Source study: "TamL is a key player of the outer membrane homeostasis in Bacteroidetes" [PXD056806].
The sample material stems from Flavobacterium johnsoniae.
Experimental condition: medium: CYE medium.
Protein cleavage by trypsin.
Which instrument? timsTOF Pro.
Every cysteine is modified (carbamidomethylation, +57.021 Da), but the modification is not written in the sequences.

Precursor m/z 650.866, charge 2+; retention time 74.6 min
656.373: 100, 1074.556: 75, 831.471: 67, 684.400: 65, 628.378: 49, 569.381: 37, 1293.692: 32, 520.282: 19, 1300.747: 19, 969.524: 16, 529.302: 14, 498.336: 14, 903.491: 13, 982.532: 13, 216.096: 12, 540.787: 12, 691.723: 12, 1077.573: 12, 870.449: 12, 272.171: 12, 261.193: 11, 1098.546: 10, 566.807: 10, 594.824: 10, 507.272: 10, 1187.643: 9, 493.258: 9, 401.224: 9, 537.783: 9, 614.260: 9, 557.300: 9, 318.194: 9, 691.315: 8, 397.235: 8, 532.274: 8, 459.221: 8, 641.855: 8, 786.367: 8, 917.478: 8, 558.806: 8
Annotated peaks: 272.171 = y2, 498.336 = y4, 569.381 = y5, 684.400 = y6, 831.471 = y7, 1074.556 = y9, 537.783 = y9 2+, 1187.643 = y10, 786.367 = b7-NH3, 641.855 = prec-H2O 2+
Candidates:
  ILNEFDAIIPR [99%]
Explained intensity: 39%
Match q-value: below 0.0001
Protein: Probable alpha-L-glutamate ligase (SAMN05444388_105330, A0A1M5PDZ4)
Protein's organism: Flavobacterium johnsoniae
Precursor neutral mass: 1299.717 Da